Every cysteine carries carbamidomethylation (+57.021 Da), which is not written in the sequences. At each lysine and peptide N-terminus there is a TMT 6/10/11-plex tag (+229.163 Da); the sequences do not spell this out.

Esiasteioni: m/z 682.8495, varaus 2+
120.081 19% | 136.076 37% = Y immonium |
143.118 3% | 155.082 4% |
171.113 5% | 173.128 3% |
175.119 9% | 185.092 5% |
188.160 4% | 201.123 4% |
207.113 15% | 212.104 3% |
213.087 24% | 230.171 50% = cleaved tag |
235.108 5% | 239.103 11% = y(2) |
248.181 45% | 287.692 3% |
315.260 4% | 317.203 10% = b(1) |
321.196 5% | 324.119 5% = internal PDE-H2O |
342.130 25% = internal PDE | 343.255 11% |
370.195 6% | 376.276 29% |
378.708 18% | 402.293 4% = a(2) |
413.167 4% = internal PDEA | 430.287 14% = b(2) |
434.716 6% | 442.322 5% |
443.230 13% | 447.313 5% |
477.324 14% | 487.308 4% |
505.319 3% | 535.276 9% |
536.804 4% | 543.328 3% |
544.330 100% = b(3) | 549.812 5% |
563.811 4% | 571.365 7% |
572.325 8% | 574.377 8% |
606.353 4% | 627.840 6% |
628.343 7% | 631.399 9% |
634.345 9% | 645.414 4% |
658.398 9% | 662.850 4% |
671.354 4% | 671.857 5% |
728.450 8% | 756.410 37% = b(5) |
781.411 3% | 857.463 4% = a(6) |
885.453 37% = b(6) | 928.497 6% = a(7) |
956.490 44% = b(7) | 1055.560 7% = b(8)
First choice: SINPDEAVAYG, 99%
PTMs: only the fixed ones
Molecular formula: C57[13C]4H94N13[15N]O21
Calculated monoisotopic mass: 1363.6823 Da
Bonds covered: 8 of 10
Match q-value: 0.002
Measured neutral mass: 1363.684 Da

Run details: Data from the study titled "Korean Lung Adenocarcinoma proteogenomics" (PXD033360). The sample was prepared from Homo sapiens. Conditions of this sample: material: lung tissue; clinical group: never-smoker lung adenocarcinoma without EGFR or ALK alteration; extract: tryptic peptides, high-pH reversed-phase fraction, global proteome; fraction: 18. Digestion was done with trypsin. How were the spectra acquired? On Q Exactive, using HCD.